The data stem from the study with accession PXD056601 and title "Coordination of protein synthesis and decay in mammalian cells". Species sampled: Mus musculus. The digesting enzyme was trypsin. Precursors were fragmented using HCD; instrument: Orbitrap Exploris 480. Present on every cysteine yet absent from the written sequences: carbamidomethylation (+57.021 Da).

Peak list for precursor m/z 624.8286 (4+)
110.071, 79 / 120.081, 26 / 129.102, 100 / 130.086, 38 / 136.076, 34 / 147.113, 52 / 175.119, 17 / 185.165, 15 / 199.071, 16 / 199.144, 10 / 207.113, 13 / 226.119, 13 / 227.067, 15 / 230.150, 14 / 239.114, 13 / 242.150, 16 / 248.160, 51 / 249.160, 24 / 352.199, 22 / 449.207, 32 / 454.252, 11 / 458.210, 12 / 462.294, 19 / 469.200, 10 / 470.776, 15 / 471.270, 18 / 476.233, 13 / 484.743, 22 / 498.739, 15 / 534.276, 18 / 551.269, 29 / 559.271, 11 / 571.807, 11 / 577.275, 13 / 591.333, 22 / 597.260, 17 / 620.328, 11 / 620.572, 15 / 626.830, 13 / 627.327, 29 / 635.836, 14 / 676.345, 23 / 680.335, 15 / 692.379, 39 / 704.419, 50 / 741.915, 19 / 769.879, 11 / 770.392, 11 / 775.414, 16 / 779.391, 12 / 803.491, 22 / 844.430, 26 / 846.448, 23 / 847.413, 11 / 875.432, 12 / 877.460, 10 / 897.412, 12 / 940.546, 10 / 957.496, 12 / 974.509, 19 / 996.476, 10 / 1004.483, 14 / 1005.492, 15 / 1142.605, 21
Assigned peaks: {"imm(H)": 110.07, "y1-H2O+": 129.10, "y1-NH3+": 130.09, "y1+": 147.11, "internal-VV": 199.14, "b2-H2O+": 227.07, "y2-H2O+": 230.15, "internal-LQ": 242.15, "y2+": 248.16, "b8-H2O++": 449.21, "b8++": 458.21, "y4+": 462.29, "b4-H2O+": 469.20, "y8++": 470.78, "b9-H2O++": 498.74, "y10++": 571.81, "y5+": 591.33, "b5-H2O+": 597.26, "precursor-H2O++++": 620.33, "precursor-NH3++++": 620.57, "y11-H2O++": 626.83, "y11-NH3++": 627.33, "y11++": 635.84, "y12++": 692.38, "y6+": 704.42, "y13++": 741.92, "b14-H2O++": 769.88, "y7+": 803.49, "b15++": 847.41, "y16++": 877.46, "b8-H2O+": 897.41, "y8+": 940.55, "b9-H2O+": 996.48, "y10+": 1142.61}
Proposed sequence: EDNKQKGDVVLQSDHVIETLTK - 0.99
Precursor mass error: -0.6 ppm
Explained intensity: 61%
Protein match: Unconventional myosin-Ic (Myo1c, Q9WTI7)